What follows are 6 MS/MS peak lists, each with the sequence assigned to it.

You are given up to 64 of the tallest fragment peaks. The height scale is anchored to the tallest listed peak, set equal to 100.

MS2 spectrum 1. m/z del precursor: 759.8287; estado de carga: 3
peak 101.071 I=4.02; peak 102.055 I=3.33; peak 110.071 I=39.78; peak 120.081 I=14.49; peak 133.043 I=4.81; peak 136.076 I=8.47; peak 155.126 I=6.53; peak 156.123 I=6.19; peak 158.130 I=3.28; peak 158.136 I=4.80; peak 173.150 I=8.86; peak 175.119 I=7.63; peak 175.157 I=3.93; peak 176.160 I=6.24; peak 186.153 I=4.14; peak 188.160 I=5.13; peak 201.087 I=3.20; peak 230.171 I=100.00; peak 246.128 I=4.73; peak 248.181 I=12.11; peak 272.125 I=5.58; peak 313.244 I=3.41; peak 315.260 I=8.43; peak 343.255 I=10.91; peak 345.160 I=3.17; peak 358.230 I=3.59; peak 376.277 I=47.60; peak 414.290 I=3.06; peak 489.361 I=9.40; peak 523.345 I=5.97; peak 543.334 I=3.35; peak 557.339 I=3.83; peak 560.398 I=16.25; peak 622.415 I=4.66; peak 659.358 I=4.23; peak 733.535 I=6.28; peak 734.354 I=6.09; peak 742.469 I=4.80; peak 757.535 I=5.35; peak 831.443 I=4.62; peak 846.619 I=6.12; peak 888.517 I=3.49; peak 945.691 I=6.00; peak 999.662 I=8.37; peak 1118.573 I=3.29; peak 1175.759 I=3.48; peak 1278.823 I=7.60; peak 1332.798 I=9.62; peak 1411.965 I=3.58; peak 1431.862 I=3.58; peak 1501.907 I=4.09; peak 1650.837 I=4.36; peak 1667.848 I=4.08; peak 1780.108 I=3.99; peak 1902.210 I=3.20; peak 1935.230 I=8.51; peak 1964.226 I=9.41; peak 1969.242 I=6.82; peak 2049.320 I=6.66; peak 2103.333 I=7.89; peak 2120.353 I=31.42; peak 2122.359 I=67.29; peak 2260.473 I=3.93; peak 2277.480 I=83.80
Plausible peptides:
* (+229.16)-IGK(+229.16)IEGFEVLK(+229.16)K(+229.16): 99%
Precursor error: -0.0 ppm
Explained intensity: 47%
Cleavages seen: 7 of 11
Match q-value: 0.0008
Protein: Protein phosphatase 1 regulatory subunit 7 (PPP1R7, Q15435)
Protein positions: 88-99
Neutral mass: 2276.464 Da
Peak identities:
230.171  cleaved tag
2277.480  parent
376.277  y1
120.081  immonium F
343.255  b1
1332.798  b8
1935.230  y11
315.260  a1
999.662  b5
1278.823  y7
733.535  y2
846.619  y3
945.691  y4
757.535  b3
1431.862  b9
102.055  immonium E
1902.210  b11

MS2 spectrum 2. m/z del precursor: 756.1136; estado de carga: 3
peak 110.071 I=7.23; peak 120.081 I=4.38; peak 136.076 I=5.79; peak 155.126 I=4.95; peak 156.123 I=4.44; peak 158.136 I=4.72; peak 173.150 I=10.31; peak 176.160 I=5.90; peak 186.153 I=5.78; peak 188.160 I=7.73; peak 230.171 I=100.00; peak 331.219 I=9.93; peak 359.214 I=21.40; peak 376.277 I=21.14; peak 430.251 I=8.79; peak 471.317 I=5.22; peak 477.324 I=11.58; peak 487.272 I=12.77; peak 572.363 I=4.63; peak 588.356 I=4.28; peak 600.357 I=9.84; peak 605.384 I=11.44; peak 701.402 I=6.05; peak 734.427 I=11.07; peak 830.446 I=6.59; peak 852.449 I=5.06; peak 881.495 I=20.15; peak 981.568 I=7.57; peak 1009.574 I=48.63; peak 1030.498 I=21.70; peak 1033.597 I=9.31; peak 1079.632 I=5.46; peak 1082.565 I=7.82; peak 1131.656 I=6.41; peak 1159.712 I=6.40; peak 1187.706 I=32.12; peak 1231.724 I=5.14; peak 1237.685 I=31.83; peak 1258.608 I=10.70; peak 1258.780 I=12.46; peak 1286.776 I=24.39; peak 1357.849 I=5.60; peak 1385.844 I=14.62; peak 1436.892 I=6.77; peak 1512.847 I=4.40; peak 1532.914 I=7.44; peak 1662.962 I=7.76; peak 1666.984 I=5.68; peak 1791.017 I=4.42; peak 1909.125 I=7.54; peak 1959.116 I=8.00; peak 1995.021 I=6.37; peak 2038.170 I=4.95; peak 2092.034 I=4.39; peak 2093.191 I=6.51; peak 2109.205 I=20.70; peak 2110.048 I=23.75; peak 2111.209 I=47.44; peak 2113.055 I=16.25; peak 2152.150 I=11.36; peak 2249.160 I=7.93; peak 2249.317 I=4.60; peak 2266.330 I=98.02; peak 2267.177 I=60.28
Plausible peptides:
* (+229.16)-EAGITEK(+229.16)VVFEQTK(+229.16): 99%
Precursor error: +0.0 ppm
Explained intensity: 51%
Cleavages seen: 13 of 13
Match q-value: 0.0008
Protein: Triosephosphate isomerase (TPI1, P60174)
Protein positions: 136-149
Neutral mass: 2265.319 Da
Peak identities:
230.171  cleaved tag
2266.330  parent
1187.706  b7
1286.776  b8
359.214  b1
376.277  y1
881.495  y5
1385.844  b9
487.272  b3
1258.780  a8
477.324  y2
605.384  y3
734.427  y4
331.219  a1
600.357  b4
430.251  b2
1532.914  b10
1436.892  y8
830.446  b6
1159.712  a7
701.402  b5
1666.984  y10
1357.849  a9
1079.632  y7
572.363  a4
120.081  immonium F
588.356  y3-NH3

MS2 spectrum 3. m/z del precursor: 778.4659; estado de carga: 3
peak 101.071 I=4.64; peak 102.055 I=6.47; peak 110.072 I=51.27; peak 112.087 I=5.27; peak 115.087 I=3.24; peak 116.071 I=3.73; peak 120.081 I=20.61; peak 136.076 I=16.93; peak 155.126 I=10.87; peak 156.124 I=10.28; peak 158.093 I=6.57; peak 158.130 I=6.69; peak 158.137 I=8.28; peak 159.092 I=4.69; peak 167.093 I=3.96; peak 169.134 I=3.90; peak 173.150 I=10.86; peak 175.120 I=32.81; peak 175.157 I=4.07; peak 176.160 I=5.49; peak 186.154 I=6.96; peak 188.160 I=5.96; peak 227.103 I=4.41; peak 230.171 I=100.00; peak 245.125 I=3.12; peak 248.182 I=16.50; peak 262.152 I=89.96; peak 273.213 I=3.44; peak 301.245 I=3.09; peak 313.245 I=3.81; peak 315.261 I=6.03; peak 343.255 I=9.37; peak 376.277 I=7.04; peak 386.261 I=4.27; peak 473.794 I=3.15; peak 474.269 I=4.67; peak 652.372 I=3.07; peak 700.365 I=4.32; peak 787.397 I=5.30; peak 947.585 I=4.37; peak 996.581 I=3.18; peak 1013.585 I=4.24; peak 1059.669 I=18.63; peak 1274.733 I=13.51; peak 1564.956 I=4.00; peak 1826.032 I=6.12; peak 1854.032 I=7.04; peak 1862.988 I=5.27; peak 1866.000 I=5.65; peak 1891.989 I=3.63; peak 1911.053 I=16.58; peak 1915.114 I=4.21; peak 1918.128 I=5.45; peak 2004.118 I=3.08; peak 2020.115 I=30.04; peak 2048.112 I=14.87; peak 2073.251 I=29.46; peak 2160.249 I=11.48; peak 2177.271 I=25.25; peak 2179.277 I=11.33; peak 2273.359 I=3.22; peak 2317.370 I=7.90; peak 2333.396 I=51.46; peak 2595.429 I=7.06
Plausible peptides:
* (+229.16)-IMK(+229.16)LDNEIK(+229.16)ALDSR: 90%
Precursor error: +0.1 ppm
Explained intensity: 43%
Cleavages seen: 4 of 13
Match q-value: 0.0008
Protein: DNA repair protein RAD50 (RAD50, Q92878)
Protein positions: 265-278
Neutral mass: 2332.376 Da
Peak identities:
230.171  cleaved tag
262.152  y2
2333.396  parent
175.120  y1
1059.669  b5
1274.733  y9
343.255  b1
158.093  y1-NH3
102.055  immonium E
315.261  a1
112.087  immonium R-NH3
245.125  y2-NH3

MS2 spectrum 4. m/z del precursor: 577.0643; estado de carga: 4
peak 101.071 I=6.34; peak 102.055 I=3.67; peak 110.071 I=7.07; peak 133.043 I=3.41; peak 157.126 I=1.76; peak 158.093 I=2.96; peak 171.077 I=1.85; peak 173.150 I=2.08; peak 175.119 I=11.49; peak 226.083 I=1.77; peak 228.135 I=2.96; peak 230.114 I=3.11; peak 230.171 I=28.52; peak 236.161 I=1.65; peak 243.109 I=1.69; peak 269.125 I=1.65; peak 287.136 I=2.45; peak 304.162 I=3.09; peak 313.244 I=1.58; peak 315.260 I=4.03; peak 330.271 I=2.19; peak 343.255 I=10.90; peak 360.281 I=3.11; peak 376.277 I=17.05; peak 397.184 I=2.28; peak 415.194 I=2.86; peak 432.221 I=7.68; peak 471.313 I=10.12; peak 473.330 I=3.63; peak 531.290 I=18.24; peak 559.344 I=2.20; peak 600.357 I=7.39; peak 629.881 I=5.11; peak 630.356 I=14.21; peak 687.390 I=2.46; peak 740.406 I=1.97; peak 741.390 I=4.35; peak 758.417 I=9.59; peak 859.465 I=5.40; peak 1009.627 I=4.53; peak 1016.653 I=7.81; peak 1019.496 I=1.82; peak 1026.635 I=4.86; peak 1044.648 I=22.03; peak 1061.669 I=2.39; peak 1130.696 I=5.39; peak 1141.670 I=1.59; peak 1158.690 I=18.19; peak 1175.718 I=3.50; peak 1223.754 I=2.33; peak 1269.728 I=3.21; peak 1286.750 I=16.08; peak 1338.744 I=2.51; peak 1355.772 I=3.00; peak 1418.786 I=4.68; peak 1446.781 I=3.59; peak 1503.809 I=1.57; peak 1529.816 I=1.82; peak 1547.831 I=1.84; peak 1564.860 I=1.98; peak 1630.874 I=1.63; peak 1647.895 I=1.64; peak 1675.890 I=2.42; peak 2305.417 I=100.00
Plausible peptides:
* (+229.16)-IQESK(+229.16)NQC(+57.02)TQVVQER: 99%
Precursor error: +0.8 ppm
Explained intensity: 60%
Cleavages seen: 14 of 14
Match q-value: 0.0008
Protein: Desmoplakin (DSP, P15924)
Protein positions: 1798-1812
Neutral mass: 2304.228 Da
Peak identities:
230.171  cleaved tag
1044.648  b5
531.290  y4
1158.690  b6
1286.750  b7
630.356  y5
175.119  y1
343.255  b1
471.313  b2
758.417  y6
1016.653  a5
432.221  y3
600.357  b3
101.071  immonium Q
859.465  y7
1130.696  a6
1026.635  b5-H2O
1418.786  a8
741.390  y6-NH3
315.260  a1
102.055  immonium E
1446.781  b8
133.043  immonium C(cam)
1269.728  b7-NH3
230.114  internal-TQ
304.162  y2
228.135  internal-QV
158.093  y1-NH3
415.194  y3-NH3
687.390  b4
287.136  y2-NH3
1675.890  b10
559.344  internal-SK(+229.16)N
740.406  y6-H2O
1547.831  b9
1019.496  y8
1529.816  b9-H2O
243.109  internal-NQ
1647.895  a10
1141.670  b6-NH3

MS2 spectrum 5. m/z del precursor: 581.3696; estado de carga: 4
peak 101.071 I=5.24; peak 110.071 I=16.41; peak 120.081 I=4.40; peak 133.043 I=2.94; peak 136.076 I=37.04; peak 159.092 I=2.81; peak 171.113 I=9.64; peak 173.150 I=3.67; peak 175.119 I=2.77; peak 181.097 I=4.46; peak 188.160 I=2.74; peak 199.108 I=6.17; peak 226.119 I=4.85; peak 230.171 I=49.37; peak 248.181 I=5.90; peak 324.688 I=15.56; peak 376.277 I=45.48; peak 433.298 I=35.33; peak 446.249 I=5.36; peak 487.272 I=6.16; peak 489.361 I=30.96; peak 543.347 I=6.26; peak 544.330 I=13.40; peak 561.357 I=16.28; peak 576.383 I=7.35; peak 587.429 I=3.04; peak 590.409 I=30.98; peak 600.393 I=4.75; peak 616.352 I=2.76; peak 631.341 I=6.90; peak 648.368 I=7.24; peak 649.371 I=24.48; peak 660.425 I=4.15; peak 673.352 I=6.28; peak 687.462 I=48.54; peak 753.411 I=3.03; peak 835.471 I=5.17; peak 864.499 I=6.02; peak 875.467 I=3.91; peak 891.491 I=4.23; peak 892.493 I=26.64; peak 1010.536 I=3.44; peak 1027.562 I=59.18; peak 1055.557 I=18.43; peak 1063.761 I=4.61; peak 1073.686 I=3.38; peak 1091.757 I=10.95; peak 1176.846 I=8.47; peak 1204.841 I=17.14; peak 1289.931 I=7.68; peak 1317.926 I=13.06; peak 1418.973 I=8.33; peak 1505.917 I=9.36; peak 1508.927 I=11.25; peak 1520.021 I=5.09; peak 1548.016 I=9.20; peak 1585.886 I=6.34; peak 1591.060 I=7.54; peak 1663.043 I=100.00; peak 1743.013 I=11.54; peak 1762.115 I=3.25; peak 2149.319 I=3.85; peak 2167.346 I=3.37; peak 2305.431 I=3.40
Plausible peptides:
* (+229.16)-K(+229.16)FK(+229.16)LITEDVQGK(+229.16): 99%
Precursor error: -0.0 ppm
Explained intensity: 43%
Cleavages seen: 10 of 11
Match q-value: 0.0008
Protein: Small ribosomal subunit protein eS1 (RPS3A, P61247)
Protein positions: 83-94
Neutral mass: 2321.449 Da
Peak identities:
1663.043  b8
230.171  cleaved tag
376.277  y1
433.298  y2
1204.841  b4
561.357  y3
544.330  y3-NH3
1317.926  b5
1091.757  b3
1548.016  b7
1176.846  a4
1418.973  b6
1289.931  a5
543.347  y3-H2O
101.071  immonium Q
1520.021  a7
1063.761  a3
120.081  immonium F
660.425  y4
1762.115  b9
587.429  b1

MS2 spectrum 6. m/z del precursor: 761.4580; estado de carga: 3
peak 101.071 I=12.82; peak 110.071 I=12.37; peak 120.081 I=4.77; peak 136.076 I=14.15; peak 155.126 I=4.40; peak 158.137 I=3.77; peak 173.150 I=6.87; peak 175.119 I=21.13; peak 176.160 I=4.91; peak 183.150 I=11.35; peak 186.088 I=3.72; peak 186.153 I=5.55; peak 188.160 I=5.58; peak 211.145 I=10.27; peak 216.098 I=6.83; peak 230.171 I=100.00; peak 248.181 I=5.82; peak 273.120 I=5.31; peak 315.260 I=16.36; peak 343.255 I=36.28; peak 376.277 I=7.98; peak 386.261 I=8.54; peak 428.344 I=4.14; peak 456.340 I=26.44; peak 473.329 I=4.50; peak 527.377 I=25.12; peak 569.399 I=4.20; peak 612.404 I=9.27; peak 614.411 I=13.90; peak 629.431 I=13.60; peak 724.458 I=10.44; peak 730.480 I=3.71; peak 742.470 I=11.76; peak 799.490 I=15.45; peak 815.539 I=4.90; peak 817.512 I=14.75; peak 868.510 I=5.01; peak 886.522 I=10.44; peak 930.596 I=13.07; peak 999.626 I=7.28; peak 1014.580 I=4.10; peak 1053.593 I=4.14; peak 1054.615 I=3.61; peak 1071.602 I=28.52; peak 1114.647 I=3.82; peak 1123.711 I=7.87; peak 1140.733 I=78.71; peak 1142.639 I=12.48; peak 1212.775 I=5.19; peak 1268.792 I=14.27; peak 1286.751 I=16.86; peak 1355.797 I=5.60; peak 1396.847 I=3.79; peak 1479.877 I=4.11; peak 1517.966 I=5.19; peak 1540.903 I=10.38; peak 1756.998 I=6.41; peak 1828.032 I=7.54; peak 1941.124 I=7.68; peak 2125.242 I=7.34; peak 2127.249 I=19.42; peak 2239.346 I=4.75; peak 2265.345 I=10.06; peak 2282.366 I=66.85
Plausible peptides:
* (+229.16)-LLASQGSQGAPLLSTPK(+229.16)R: 99%
Precursor error: -0.1 ppm
Explained intensity: 75%
Cleavages seen: 15 of 17
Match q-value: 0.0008
Protein: Kinesin-like protein KIF22 (KIF22, Q14807)
Protein positions: 449-466
Neutral mass: 2281.352 Da
Peak identities:
230.171  cleaved tag
1140.733  y8
2282.366  parent
343.255  b1
1071.602  b9
456.340  b2
527.377  b3
175.119  y1
315.260  a1
799.490  b6
817.512  y5
1268.792  y10
614.411  b4
629.431  y3
930.596  y6
101.071  immonium Q
1142.639  b10
742.470  b5
183.150  internal-PL-CO
886.522  b7
724.458  b5-H2O
1540.903  y13
211.145  internal-PL
612.404  y3-NH3
1123.711  y8-NH3
216.098  internal-SQ
273.120  internal-SQG
868.510  b7-H2O
428.344  a2
1053.593  b9-H2O
1014.580  b8
1114.647  a10
1396.847  y11
186.088  internal-QG
730.480  y4

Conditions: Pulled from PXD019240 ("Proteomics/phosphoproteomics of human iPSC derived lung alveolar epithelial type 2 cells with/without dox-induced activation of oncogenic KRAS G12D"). Taxonomy: Homo sapiens. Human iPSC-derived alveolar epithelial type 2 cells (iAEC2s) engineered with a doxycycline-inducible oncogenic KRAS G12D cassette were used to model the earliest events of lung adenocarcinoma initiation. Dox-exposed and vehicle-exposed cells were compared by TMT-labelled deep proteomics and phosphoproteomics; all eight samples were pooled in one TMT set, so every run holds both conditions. Digestion: trypsin. The instrument in this experiment was Q Exactive HF-X. Note that fragments of known charge are reported as if singly charged.